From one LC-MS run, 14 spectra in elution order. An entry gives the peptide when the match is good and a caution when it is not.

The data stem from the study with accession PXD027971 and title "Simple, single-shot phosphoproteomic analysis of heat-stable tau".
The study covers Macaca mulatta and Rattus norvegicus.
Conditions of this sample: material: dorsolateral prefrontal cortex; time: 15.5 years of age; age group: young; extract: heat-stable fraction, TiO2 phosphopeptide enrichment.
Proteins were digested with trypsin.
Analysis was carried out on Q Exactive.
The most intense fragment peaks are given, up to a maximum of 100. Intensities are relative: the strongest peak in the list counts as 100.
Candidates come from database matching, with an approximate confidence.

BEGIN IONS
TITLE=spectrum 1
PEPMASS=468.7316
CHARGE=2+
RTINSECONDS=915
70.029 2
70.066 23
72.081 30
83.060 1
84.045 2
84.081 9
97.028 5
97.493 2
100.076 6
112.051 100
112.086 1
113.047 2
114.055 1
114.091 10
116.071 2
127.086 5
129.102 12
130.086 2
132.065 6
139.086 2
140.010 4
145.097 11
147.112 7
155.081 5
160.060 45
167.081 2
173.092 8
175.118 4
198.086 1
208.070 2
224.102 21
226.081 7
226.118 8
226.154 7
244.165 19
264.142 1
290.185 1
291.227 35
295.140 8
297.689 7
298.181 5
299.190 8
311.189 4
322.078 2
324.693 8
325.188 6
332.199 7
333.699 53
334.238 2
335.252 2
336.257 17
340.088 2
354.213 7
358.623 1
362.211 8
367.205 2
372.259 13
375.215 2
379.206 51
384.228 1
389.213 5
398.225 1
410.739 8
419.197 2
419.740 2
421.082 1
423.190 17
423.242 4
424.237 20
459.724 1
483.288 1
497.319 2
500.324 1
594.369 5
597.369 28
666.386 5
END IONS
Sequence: ATS(ph)PQKPK
ID confidence: confident, 99%
PTMs: phosphorylation on S3
Labelled peaks: 70.066 immonium P, 84.045 immonium Q-NH3, 84.081 immonium K-NH3, 129.102 y1-H2O, 130.086 y1-NH3, 145.097 a2, 147.112 y1, 155.081 b2-H2O, 173.092 b2, 226.154 y2-H2O, 244.165 y2, 299.190 y5²⁺, 322.078 b3-H2O, 333.699 y6-H3PO4²⁺, 340.088 b3, 354.213 internal-PQK, 372.259 y3, 384.228 y7-H3PO4²⁺, 419.740 parent-H3PO4²⁺, 459.724 parent-H2O²⁺, 483.288 y4-NH3, 500.324 y4, 597.369 y5, 666.386 y6-H3PO4

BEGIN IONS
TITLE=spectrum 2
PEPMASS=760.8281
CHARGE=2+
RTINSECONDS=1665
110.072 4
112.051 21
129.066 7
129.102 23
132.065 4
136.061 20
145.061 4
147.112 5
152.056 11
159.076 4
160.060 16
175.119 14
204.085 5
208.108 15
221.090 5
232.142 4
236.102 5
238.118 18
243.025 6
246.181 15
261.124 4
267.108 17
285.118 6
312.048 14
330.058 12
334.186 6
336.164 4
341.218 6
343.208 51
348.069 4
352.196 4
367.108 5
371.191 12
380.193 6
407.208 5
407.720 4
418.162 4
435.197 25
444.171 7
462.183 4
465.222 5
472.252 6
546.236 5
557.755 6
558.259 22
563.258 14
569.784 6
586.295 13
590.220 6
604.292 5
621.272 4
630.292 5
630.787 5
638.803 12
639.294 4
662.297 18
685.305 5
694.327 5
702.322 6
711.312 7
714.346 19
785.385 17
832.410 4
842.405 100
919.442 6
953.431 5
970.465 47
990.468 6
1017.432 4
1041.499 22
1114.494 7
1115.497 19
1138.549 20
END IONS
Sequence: AGSS(ph)PAQGAQNEPAR
ID confidence: fairly confident, 95%
PTMs: phosphorylation on S4
Labelled peaks: 129.066 b2, 145.061 internal-GS, 175.119 y1, 285.118 b4-H3PO4, 343.208 y3, 472.252 y4, 569.784 y11²⁺, 586.295 y5, 604.292 y12-H3PO4²⁺, 714.346 y6, 785.385 y7, 842.405 y8, 953.431 y9-NH3, 970.465 y9, 1041.499 y10, 1138.549 y11

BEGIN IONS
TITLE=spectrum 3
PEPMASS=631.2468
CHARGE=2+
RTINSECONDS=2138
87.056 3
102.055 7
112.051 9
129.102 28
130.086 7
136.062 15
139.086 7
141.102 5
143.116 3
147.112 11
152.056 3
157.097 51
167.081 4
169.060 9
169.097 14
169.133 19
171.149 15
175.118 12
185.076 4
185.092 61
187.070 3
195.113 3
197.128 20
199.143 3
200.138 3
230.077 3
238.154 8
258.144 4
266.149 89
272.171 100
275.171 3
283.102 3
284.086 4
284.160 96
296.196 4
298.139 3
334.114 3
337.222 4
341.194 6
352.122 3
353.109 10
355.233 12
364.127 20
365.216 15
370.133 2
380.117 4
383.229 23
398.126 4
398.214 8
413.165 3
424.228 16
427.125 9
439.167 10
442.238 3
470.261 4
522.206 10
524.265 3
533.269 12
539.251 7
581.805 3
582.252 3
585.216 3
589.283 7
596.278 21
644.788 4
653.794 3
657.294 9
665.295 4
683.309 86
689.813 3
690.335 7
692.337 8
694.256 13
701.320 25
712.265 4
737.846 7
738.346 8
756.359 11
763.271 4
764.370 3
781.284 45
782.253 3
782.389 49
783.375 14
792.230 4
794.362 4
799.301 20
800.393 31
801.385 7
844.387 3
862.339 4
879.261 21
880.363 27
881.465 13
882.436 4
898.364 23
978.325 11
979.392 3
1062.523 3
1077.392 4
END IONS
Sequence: SPVVSGDT(ph)S(ph)PR
ID confidence: confident, 98%
PTMs: phosphorylation on T8 and phosphorylation on S9
Labelled peaks: 157.097 a2, 167.081 b2-H2O, 169.133 internal-PV-CO, 171.149 internal-VV-CO, 175.118 y1, 185.092 b2, 197.128 internal-PV, 199.143 internal-VV, 266.149 b3-H2O, 272.171 y2, 284.160 b3, 296.196 internal-PVV, 341.194 y3-H3PO4, 355.233 a4, 365.216 b4-H2O, 383.229 b4, 439.167 y3, 470.261 b5, 522.206 y4-H3PO4, 582.252 parent-H3PO4²⁺, 694.256 y6-H3PO4, 781.284 y7-H3PO4, 792.230 y6, 879.261 y7, 978.325 y8, 1077.392 y9

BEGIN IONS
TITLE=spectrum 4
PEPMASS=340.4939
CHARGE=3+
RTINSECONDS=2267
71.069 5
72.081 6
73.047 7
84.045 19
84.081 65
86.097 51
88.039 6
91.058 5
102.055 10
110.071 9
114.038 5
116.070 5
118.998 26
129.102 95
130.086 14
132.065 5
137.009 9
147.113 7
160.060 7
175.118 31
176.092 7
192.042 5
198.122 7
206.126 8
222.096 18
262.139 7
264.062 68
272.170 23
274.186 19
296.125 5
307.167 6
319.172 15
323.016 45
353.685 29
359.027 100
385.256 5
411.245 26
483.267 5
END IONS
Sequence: SKS(ph)PEHVR
ID confidence: fairly confident, 95%
Next best: S(ph)KSPEHVR [doubtful, 5%]
PTMs: phosphorylation on S3
Labelled peaks, assuming the first: 72.081 immonium V, 84.045 immonium E-H2O, 84.081 immonium K-NH3, 102.055 immonium E, 110.071 immonium H, 175.118 y1, 198.122 b2-H2O, 206.126 y3²⁺, 274.186 y2, 319.172 y5²⁺, 353.685 y6-H3PO4²⁺, 411.245 y3

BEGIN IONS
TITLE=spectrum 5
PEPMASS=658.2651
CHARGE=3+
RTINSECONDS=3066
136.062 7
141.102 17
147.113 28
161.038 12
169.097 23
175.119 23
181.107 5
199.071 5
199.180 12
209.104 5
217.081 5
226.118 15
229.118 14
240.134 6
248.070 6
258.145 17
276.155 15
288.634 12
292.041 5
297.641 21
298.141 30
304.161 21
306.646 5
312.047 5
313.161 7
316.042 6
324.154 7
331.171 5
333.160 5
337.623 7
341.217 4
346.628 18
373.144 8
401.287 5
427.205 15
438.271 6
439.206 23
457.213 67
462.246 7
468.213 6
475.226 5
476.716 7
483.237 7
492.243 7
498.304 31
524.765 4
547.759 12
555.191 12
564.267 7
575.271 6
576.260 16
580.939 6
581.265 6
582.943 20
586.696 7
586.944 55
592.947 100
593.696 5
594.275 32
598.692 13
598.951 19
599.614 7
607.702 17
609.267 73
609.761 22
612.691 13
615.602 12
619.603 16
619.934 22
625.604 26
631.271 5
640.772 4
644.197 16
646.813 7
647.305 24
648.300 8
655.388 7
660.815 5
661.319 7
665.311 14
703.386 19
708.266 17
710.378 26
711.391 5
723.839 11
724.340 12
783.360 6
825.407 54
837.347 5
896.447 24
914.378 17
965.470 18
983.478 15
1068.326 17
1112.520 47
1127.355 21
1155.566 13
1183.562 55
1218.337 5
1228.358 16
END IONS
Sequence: LLRDPDDASEAHGS(ph)SS(ph)R
ID confidence: tentative, 50%
Next best: LLRDPDDASEAHGS(ph)S(ph)SR [tentative, 50%]
Labelled peaks, assuming the first: 175.119 y1, 199.180 a2, 331.171 y3-H3PO4, 346.628 y6-H3PO4²⁺, 483.237 b9-H2O²⁺, 492.243 b9²⁺, 498.304 b4, 547.759 b10-H2O²⁺, 555.191 y5-H3PO4, 625.604 parent-H3PO4³⁺, 660.815 b12²⁺, 661.319 b12²⁺ M+1, 710.378 b6, 723.839 b14-H3PO4²⁺, 724.340 b14-H3PO4²⁺ M+1, 825.407 b7, 896.447 b8, 965.470 b9-H2O, 983.478 b9, 1112.520 b10, 1155.566 a11, 1183.562 b11

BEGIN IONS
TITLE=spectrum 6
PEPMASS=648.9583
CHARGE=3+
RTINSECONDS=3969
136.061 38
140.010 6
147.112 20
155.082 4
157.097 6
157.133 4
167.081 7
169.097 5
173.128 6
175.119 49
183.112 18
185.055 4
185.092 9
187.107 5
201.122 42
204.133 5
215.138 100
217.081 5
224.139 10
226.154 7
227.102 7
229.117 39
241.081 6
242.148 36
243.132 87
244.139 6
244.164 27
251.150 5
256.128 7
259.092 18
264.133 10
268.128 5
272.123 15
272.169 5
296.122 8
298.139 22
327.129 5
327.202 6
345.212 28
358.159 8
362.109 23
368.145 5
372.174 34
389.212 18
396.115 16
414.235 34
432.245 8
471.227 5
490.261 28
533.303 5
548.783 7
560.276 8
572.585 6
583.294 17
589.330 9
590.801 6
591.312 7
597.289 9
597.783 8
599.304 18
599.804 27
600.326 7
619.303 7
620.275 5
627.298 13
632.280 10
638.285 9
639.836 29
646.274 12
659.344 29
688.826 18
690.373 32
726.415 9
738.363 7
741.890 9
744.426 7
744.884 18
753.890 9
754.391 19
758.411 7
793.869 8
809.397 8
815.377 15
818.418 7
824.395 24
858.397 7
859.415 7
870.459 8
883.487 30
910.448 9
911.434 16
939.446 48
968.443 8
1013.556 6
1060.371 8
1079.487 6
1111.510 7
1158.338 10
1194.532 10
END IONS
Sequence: IEEVLS(ph)PEGS(ph)PSKSPTK
ID confidence: tentative, 45%
Next best: IEEVLS(ph)PEGSPSKS(ph)PTK [doubtful, 30%]; IEEVLS(ph)PEGSPS(ph)KSPTK [doubtful, 20%]
Labelled peaks, assuming the first: 147.112 y1, 215.138 a2, 243.132 b2, 327.202 y3-H2O, 345.212 y3, 358.159 internal-EEV, 372.174 b3, 414.235 y4-H2O, 432.245 y4, 548.783 y11-H3PO4²⁺, 597.783 y11²⁺, 632.280 y12-H3PO4²⁺, 688.826 y13-H3PO4²⁺, 726.415 y7-H2O, 738.363 y14-H3PO4²⁺, 744.426 y7, 870.459 y9-H3PO4, 911.434 y8, 968.443 y9, 1079.487 y10-H2O, 1194.532 y11

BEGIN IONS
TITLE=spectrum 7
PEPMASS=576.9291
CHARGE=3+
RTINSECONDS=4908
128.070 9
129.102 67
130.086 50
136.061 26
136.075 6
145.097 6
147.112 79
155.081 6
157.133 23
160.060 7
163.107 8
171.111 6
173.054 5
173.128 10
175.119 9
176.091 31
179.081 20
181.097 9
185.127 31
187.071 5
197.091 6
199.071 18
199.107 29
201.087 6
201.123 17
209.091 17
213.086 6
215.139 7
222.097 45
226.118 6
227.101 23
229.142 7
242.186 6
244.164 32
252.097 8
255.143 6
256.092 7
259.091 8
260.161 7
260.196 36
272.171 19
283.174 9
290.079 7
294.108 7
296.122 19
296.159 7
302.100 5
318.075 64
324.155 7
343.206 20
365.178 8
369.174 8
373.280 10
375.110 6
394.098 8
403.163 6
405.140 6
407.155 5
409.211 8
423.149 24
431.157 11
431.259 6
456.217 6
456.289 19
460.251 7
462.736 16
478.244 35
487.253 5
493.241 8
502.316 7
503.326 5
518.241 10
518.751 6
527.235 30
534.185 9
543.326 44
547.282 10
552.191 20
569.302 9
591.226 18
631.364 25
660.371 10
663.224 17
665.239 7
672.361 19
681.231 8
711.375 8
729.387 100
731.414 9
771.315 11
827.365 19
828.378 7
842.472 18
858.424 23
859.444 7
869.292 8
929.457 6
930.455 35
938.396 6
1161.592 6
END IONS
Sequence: TRS(ph)PS(ph)PTLGESLAPR
ID confidence: leaning, 75%
Next best: T(ph)RSPS(ph)PTLGESLAPR [doubtful, 15%]; T(ph)RS(ph)PSPTLGESLAPR [doubtful, 10%]
Labelled peaks, assuming the first: 175.119 y1, 255.143 y2-NH3, 272.171 y2, 296.122 b5-H3PO4²⁺, 343.206 y3, 456.289 y4, 543.326 y5, 591.226 b5-H3PO4, 672.361 y6, 711.375 y7-H2O, 729.387 y7, 842.472 y8, 869.292 b7-H2O

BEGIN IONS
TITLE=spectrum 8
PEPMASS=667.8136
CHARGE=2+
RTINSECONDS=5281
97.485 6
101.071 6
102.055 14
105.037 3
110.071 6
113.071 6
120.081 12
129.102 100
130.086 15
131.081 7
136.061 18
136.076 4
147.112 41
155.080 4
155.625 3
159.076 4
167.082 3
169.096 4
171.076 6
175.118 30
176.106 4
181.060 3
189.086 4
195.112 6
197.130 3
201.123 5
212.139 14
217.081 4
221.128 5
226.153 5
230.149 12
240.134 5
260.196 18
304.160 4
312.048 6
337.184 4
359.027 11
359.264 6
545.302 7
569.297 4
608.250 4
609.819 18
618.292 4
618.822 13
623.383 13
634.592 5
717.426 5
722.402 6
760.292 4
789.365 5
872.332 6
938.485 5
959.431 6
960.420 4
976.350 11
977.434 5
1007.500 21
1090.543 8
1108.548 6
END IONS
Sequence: KTS(ph)TDFSEVIK
ID confidence: fairly confident, 90%
Next best: KTST(ph)DFSEVIK [doubtful, 5%]
PTMs: phosphorylation on S3
Labelled peaks, assuming the first: 102.055 immonium E, 120.081 immonium F, 129.102 y1-H2O, 130.086 y1-NH3, 147.112 y1, 212.139 b2-H2O, 230.149 b2, 260.196 y2, 359.264 y3, 618.822 parent-H3PO4²⁺, 722.402 y6, 760.292 b6, 938.485 y8, 976.350 b8, 1007.500 y9-H3PO4, 1090.543 b10-H3PO4, 1108.548 y10-H3PO4

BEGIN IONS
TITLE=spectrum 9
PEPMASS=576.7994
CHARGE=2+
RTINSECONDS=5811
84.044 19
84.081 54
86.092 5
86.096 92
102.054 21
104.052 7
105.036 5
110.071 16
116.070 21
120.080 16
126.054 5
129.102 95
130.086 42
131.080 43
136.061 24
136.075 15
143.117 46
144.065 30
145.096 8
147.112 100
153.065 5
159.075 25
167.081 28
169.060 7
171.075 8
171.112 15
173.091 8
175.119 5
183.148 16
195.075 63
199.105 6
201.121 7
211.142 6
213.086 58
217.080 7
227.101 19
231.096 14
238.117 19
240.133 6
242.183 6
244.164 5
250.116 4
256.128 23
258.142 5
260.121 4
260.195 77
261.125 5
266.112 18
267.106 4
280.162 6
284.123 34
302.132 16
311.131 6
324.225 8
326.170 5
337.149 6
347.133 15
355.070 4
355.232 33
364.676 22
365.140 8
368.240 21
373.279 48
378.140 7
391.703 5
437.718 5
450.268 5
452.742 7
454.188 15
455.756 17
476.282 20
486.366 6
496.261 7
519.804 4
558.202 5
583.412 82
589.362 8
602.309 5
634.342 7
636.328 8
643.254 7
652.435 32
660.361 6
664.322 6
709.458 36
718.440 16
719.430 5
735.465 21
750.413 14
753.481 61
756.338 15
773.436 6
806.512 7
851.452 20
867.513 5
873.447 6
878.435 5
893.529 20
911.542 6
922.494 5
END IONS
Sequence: (ac)-TSATS(ph)PIILK
ID confidence: confident, 99%
PTMs: acetylation on the N-terminus and phosphorylation on S5
Labelled peaks: 84.081 immonium K-NH3, 86.096 immonium L/I, 116.070 a1, 129.102 y1-H2O, 130.086 y1-NH3, 131.080 internal-SA-CO, 144.065 b1, 145.096 internal-AT-CO, 147.112 y1, 159.075 internal-SA, 173.091 internal-AT, 183.148 internal-PI-CO, 211.142 internal-PI, 213.086 b2-H2O, 231.096 b2, 242.183 y2-H2O, 260.121 internal-SAT, 260.195 y2, 284.123 b3-H2O, 302.132 b3, 324.225 internal-PII, 373.279 y3, 378.140 internal-S(ph)PI, 452.742 y8-H2O²⁺, 486.366 y4, 496.261 y9-H2O²⁺, 583.412 y5, 652.435 y6-H3PO4, 750.413 y6, 753.481 y7-H3PO4, 851.452 y7, 911.542 y9-H3PO4, 922.494 y8

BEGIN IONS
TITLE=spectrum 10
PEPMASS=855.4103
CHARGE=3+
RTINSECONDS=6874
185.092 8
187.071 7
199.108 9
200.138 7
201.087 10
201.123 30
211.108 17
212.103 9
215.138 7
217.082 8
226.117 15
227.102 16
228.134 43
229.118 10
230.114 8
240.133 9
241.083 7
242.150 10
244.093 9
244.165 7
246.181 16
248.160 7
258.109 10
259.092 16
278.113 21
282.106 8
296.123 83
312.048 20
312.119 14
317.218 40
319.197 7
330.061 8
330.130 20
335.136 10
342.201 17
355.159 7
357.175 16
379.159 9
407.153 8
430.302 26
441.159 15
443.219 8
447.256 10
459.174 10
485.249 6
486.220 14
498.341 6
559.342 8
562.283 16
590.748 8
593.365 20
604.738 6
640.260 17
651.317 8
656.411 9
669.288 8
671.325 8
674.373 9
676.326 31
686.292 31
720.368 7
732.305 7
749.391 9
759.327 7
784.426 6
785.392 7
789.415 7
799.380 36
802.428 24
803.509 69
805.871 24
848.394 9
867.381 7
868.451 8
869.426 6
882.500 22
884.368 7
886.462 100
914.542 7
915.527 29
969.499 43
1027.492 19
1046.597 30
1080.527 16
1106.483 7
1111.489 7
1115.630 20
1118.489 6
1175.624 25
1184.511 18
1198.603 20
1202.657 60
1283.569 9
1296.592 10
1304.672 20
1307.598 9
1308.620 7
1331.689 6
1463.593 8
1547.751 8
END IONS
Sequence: VQEEAEILDIQTQT(ph)PLNDQATK
ID confidence: confident, 98%
PTMs: phosphorylation on T14
Labelled peaks: 200.138 a2, 211.108 b2-NH3, 228.134 b2, 248.160 y2, 312.119 internal-EEA-H2O, 319.197 y3, 330.130 internal-EEA, 342.201 internal-ILD, 357.175 b3, 447.256 y4, 459.174 internal-EEAE, 485.249 y9-H3PO4²⁺, 486.220 b4, 562.283 y5, 676.326 y6, 686.292 b6, 789.415 y7, 799.380 b7, 868.451 y8-H2O, 886.462 y8, 969.499 y9-H3PO4, 1027.492 b9, 1198.603 y11-H3PO4, 1296.592 y11
Another precursor seems to contribute: YGGEEEDQPIYLAVK, charge 2, m/z 855.91; its peaks: 246.181 y2, 278.113 b3, 317.218 y3, 407.153 b4, 430.302 y4, 593.365 y5, 1175.624 y10, 1304.672 y11, 1547.751 y14

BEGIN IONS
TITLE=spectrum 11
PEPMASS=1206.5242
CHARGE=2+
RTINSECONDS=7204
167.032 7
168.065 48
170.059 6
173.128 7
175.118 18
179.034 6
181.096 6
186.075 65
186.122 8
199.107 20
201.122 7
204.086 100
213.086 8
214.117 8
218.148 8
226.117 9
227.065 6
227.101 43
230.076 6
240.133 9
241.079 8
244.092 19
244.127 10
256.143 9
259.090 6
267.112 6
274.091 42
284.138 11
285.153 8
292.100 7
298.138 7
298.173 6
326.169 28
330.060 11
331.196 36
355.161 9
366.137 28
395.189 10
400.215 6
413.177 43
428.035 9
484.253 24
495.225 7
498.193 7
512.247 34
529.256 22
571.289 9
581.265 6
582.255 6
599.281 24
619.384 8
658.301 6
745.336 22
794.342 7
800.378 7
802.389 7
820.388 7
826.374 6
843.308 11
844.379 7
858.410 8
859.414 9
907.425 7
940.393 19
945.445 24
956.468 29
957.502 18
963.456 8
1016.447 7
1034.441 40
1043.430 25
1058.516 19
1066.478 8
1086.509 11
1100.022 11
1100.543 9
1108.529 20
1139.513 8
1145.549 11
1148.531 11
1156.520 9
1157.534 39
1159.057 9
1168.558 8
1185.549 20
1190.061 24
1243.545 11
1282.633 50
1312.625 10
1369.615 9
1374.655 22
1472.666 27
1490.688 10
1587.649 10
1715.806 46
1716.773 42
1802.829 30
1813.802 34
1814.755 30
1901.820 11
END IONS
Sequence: WPEVSPEDTQSLSLSEES(ph)PSK
ID confidence: confident, 99%
PTMs: phosphorylation on S18
Labelled peaks: 256.143 a2, 284.138 b2, 326.169 internal-PEV, 331.196 y3, 400.215 y4-H3PO4, 413.177 b3, 484.253 a4, 498.193 y4, 512.247 b4, 529.256 y5-H3PO4, 571.289 a5, 581.265 b5-H2O, 599.281 b5, 658.301 y6-H3PO4, 745.336 y7-H3PO4, 794.342 y14²⁺, 843.308 y7, 858.410 y8-H3PO4, 859.414 y8-H3PO4 M+1, 940.393 b8, 945.445 y9-H3PO4, 1043.430 y9, 1058.516 y10-H3PO4, 1145.549 y11-H3PO4, 1156.520 y10, 1157.534 parent-H3PO4²⁺, 1243.545 y11, 1369.615 b12, 1374.655 y13-H3PO4, 1472.666 y13, 1587.649 y14, 1715.806 y16-H3PO4, 1802.829 y17-H3PO4, 1813.802 y16

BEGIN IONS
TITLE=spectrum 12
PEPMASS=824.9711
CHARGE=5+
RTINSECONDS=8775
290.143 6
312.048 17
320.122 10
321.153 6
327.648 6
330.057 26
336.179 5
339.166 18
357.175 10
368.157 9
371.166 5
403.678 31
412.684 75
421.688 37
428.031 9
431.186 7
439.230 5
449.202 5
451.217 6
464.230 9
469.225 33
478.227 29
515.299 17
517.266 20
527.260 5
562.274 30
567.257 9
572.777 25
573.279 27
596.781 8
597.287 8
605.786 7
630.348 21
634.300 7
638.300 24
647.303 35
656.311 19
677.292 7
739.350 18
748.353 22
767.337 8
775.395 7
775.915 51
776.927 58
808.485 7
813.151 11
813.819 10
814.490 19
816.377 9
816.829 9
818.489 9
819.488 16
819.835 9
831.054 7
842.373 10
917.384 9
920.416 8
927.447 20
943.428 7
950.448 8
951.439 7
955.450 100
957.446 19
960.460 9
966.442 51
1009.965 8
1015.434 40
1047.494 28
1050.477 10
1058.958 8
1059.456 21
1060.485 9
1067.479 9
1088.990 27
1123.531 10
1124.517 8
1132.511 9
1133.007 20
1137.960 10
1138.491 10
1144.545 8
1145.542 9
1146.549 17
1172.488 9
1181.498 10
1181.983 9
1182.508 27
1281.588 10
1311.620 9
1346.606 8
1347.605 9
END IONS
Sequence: SRGEHSSTLPASTPSYTSGTSPTSLSSLEEDSDSS(ph)PSRR
ID confidence: tentative, 55%
Next best: SRGEHSSTLPASTPSYTSGTSPTSLSSLEEDSDS(ph)SPSRR [doubtful, 15%]; SRGEHSSTLPASTPSYTSGTSPTSLS(ph)SLEEDSDSSPSRR [doubtful, 5%]; SRGEHSSTLPASTPSYTSGTSPTSLSS(ph)LEEDSDSSPSRR [doubtful, 5%]; something unlisted [doubtful, 20%]
Labelled peaks, assuming the first: 327.648 b6²⁺, 336.179 y6-H3PO4²⁺, 357.175 internal-PAST, 371.166 b7²⁺, 412.684 b8-H2O²⁺, 421.688 b8²⁺, 449.202 internal-TPSY, 469.225 b9-H2O²⁺, 478.227 b9²⁺, 515.299 y4, 562.274 b11²⁺, 567.257 b5, 573.279 internal-PTSLSS, 596.781 b12-H2O²⁺, 597.287 b12-NH3²⁺, 605.786 b12²⁺, 647.303 b13-H2O²⁺, 656.311 b13²⁺, 677.292 y18³⁺, 739.350 b15-H2O²⁺, 748.353 b15²⁺, 767.337 y14-H3PO4²⁺, 842.373 b8, 943.428 b19-H2O²⁺, 955.450 b9, 966.442 y18-H3PO4²⁺, 1009.965 y19-H3PO4²⁺, 1015.434 y18²⁺, 1058.958 y19²⁺, 1059.456 y19²⁺ M+1, 1060.485 y20-H3PO4²⁺, 1088.990 y21-H3PO4²⁺, 1123.531 b11, 1132.511 y22-H3PO4²⁺, 1133.007 y22-H3PO4²⁺ M+1, 1137.960 y21²⁺, 1145.542 b23²⁺, 1172.488 y22-H2O²⁺, 1181.498 y22²⁺, 1311.620 b13

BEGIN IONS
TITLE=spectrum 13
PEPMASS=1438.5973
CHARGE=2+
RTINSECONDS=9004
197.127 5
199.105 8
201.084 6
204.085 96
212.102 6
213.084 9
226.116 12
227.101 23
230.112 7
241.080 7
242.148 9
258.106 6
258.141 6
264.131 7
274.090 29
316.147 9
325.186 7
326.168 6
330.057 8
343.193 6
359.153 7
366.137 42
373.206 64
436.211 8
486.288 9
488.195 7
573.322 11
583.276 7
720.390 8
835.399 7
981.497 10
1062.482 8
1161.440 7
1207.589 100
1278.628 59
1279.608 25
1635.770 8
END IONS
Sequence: QITQEEDDS(ph)DEEVAPENFFSLPEK
ID confidence: fairly confident, 85%
Next best: something unlisted [doubtful, 15%]
PTMs: phosphorylation on S9
Labelled peaks: 199.105 internal-PE-CO, 212.102 internal-TQ-H2O, 227.101 internal-PE, 230.112 internal-TQ, 242.148 b2, 258.106 internal-QE, 258.141 y2-H2O, 325.186 b3-H2O, 326.168 b3-NH3, 343.193 b3, 359.153 internal-TQE, 373.206 y3, 486.288 y4, 488.195 internal-TQEE, 573.322 y5, 583.276 b5-NH3, 720.390 y6, 981.497 y8, 1207.589 y10, 1278.628 y11, 1635.770 y14

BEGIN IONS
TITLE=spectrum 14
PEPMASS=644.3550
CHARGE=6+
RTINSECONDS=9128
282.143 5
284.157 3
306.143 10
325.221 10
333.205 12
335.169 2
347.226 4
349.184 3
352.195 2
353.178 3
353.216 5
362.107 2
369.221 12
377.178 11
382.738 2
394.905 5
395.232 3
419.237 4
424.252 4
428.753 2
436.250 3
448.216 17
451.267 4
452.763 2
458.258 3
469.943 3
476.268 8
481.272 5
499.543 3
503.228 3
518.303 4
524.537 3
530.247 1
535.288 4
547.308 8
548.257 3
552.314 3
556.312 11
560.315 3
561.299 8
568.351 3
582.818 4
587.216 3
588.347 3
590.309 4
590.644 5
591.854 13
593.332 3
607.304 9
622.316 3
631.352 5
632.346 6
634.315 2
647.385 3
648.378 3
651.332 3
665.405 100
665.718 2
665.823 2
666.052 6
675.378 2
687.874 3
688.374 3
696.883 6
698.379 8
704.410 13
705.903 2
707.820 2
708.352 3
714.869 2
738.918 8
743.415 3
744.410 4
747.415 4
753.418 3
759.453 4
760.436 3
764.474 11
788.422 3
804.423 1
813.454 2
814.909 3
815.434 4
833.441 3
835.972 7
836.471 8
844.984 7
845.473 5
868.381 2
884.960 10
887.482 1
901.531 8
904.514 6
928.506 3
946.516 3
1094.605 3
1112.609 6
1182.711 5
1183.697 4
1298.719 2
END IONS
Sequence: QPPAALAKPPGTPPSLGTSPVKPPS(ph)PGAPALHVPAKPPR
ID confidence: fairly confident, 85%
Next best: something unlisted [doubtful, 15%]
PTMs: phosphorylation on S25; Protein's organism: Macaca mulatta
Labelled peaks: 282.143 internal-PPS, 284.157 internal-SPV, 306.143 b3-NH3, 325.221 internal-PVK, 333.205 y6²⁺, 352.195 y3-NH3, 353.178 internal-PPGT, 353.216 internal-PAAL, 362.107 internal-PPS(ph), 369.221 y3, 377.178 b4-NH3, 382.738 y7²⁺, 394.905 y11³⁺, 419.237 internal-PALH, 424.252 internal-PAALA, 428.753 b9-H2O²⁺, 448.216 b5-NH3, 451.267 y8²⁺, 469.943 y14³⁺, 518.303 internal-PALHV, 556.312 b12-H2O²⁺, 560.315 b6-H2O, 561.299 b6-NH3, 568.351 y5, 587.216 internal-PPS(ph)PGA, 590.309 y17³⁺, 590.644 y17³⁺ M+1, 591.854 y11²⁺, 631.352 b7-H2O, 648.378 y6-NH3, 665.405 y6, 696.883 b15-H2O²⁺, 698.379 y20³⁺, 704.410 y14²⁺, 738.918 y15-H3PO4²⁺, 753.418 b16-H2O²⁺, 759.453 b8-H2O, 760.436 b8-NH3, 764.474 y7, 835.972 y17-H3PO4²⁺, 836.471 y17-H3PO4²⁺ M+1, 884.960 y17²⁺, 901.531 y8, 1112.609 b12-NH3, 1182.711 y11